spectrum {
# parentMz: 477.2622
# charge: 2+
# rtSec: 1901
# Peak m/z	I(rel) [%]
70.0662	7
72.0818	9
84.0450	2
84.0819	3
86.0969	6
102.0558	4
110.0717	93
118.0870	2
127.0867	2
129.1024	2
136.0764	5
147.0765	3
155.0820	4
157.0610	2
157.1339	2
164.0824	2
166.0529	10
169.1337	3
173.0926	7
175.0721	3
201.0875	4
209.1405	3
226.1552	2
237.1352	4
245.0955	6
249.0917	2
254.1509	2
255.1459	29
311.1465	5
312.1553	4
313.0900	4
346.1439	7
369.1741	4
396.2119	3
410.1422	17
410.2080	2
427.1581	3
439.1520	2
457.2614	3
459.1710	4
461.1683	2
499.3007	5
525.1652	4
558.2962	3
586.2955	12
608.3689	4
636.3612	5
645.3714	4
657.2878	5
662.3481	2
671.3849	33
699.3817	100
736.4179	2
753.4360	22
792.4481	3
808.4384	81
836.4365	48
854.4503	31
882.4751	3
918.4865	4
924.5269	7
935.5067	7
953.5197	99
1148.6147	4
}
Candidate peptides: {"AEGRTALHV": 0.75, "AERTGAIHV": 0.25}
Different peptides fit this precursor.
Assignments for the leading candidate:
118.0870  y1
255.1459  y2
753.4360  y7
882.4751  y8
201.0875  b2
586.2955  b6
699.3817  b7
836.4365  b8
237.1352  y2-H2O
736.4179  y7-NH3
410.2080  b8-NH3²⁺
173.0926  a2
671.3849  a7
953.5197  precursor
72.0818  imm V
84.0450  imm E-H2O
86.0969  imm L/I
102.0558  imm E
110.0717  imm H

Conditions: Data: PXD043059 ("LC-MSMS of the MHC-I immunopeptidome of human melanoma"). The sample was prepared from Homo sapiens. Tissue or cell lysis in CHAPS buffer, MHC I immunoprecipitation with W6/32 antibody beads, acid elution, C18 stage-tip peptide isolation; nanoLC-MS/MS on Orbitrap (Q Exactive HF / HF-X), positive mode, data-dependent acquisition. Recorded for this sample: extract: MHC class I immunoprecipitated peptides. Protease: none.